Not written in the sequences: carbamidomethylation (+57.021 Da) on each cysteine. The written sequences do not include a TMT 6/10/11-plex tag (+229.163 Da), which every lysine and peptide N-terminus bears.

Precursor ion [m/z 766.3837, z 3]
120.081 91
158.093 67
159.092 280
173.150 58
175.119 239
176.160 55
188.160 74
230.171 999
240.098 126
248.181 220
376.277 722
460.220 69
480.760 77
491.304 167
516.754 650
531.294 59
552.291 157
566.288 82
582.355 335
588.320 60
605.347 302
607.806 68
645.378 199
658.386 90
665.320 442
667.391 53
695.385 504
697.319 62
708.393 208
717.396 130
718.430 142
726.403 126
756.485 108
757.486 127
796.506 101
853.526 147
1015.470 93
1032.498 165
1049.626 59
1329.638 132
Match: LRECEDVM(+15.99)DWINDK, probability 99%
Mods: oxidation on M8 | Molecular formula: C92[13C]8H159N23[15N]2O32S2 | Calculated mass: 2296.1233 Da | From protein: Spectrin alpha chain, non-erythrocytic 1 (Sptan1, P16546) | Residues the ladder does not order: L1-D6, M8-D9
Identified fragments: 159.09 -> imm. W; 230.17 -> tag ion; 376.28 -> y1; 491.30 -> y2; 516.75 -> b6^2+; 566.29 -> b7^2+; 588.32 -> y3-NH3; 605.35 -> y3; 697.32 -> b9^2+; 718.43 -> y4; 1015.47 -> b6-NH3; 1032.50 -> b6; 1329.64 -> b9-CH4SO

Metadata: Organism(s): Mus musculus. The study asks which phosphorylation sites in mouse cortical neurons depend on the kinase SLK. Cultured neurons were transduced with control or shRNA against Slk lentivirus (5 replicates each), TMT10plex-labelled, combined, phospho-enriched and fractionated, so each run holds all conditions mixed. The protein sample was treated with trypsin for digestion. The peptide ions were fragmented by HCD; the mass spectrometer was Q Exactive.